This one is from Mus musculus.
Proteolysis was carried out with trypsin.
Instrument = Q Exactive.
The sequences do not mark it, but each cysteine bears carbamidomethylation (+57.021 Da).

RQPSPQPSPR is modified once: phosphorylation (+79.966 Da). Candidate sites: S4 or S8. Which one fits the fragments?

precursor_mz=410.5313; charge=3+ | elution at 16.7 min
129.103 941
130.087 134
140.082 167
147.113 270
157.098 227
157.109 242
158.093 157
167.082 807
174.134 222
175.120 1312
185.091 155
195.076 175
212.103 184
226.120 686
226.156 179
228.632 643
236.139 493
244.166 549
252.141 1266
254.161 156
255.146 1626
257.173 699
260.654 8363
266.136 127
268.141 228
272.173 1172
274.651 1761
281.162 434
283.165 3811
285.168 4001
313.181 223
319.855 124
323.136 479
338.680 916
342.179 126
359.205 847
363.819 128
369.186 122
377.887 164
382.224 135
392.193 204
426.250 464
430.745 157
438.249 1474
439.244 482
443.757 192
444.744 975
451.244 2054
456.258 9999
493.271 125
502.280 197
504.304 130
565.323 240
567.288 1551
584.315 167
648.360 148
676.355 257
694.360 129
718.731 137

Take y4++ at 228.632, y3 at 359.205 and y4 at 456.258: this evidence fits S4 and not S8. The location is S4: RQPS[+79.9663]PQPSPR.

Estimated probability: 0.99
Interpreted peaks: 157.098: internal PS-CO, 157.109: y1-H2O, 158.093: y1-NH3, 167.082: internal PS-H2O, 175.120: y1, 185.091: internal PS, 226.120: internal QP, 228.632: y4++, 254.161: y2-H2O, 255.146: y2-NH3, 257.173: a2, 268.141: b2-NH3, 272.173: y2, 274.651: b5-H3PO4++, 285.168: b2, 338.680: b6-H3PO4++, 342.179: y3-NH3, 359.205: y3, 382.224: b3, 438.249: y4-H2O, 451.244: b4-H3PO4, 456.258: y4, 567.288: y5-NH3, 584.315: y5, 676.355: b6-H3PO4